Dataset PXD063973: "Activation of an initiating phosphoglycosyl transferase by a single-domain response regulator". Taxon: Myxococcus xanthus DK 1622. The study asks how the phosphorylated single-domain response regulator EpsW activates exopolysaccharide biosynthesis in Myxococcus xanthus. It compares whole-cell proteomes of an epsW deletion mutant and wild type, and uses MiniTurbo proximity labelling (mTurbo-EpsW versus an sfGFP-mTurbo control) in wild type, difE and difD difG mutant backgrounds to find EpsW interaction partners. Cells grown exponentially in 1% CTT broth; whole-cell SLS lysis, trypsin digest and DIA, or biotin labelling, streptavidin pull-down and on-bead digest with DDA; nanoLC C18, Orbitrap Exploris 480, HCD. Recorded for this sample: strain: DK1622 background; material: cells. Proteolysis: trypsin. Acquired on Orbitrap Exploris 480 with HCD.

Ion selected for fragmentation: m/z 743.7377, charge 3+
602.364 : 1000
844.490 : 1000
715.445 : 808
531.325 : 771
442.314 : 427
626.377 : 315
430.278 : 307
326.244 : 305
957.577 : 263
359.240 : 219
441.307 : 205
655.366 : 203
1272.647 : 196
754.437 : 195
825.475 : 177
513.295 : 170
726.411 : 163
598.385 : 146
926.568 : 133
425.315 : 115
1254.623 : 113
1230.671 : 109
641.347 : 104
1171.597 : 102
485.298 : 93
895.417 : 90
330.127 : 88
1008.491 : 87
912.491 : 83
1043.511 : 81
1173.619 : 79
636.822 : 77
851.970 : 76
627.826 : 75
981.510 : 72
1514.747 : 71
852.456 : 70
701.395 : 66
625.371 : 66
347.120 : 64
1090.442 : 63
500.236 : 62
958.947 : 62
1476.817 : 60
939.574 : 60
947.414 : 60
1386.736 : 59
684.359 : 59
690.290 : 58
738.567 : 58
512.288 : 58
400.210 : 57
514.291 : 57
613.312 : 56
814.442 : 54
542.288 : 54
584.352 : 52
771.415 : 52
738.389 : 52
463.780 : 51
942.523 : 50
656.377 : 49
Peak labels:
359.240: y3 +LAR
430.278: y4 +A
531.325: y5 +T
602.364: y6 +A
715.445: y7 +L
844.490: y8 +E
957.577: y9 +L
1230.671: y12 +GDT
738.389: y15++ +ASS
326.244: b3 +VLI
425.315: b4 +V
655.366: b6 +DD
754.437: b7 +V
825.475: b8 +A
1171.597: b12
1272.647: b13 +T
1514.747: b15 +LE
514.291: y5-NH3
584.352: y6-H2O
939.574: y9-H2O
1386.736: y14-H2O
1254.623: b13-H2O
330.127: int VDD
347.120: int SSGD
Putative peptide: VLIVDDVASSGDTLELATALAR - high
PTMs: none | Formula: C96H165N25O35 | Calculated mass: 2228.1900 Da | Precursor error: +0.6 ppm | Matched intensity: 64% | Bonds covered: 14 of 21 | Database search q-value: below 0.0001 | Protein match: Phosphoribosyl transferase domain protein (MXAN_1075, Q1DDD8) | Measured neutral mass: 2228.191 Da